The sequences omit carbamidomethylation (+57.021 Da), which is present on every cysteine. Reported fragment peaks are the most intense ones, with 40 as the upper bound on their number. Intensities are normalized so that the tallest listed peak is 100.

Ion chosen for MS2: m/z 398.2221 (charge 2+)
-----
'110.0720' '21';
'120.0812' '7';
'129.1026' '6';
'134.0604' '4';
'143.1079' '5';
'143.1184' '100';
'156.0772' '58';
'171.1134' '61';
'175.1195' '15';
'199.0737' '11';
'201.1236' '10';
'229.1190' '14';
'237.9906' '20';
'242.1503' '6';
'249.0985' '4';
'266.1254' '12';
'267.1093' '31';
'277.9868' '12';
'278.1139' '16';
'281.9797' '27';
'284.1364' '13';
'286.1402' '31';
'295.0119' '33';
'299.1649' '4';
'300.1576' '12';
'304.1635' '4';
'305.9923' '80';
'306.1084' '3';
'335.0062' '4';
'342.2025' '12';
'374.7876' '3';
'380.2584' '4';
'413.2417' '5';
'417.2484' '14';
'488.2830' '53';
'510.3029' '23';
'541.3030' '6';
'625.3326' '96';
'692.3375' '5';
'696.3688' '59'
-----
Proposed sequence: VADLLQH
Est. probability: 98%
Chemical formula: C35H58N10O11
Calculated monoisotopic mass: 794.4287 Da
Precursor error: +1.2 ppm
Matched intensity: 63%
Cleavages seen: 5 of 6
Precursor neutral mass: 794.430 Da
Order not shown by the fragments: none
Fragment assignments: 110.0720: H immonium, 143.1184: a2, 156.0772: y1, 171.1134: b2, 201.1236: int(DL-CO), 229.1190: int(DL), 242.1503: int(LQ), 266.1254: y2-H2O, 267.1093: y2-NH3, 284.1364: y2, 286.1402: b3, 300.1576: int(ADL), 304.1635: y5-H2O^2+, 342.2025: int(DLL), 413.2417: int(ADLL), 510.3029: y4, 625.3326: y5, 696.3688: y6

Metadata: The material is from Homo sapiens. MS/MS fragmentation: HCD.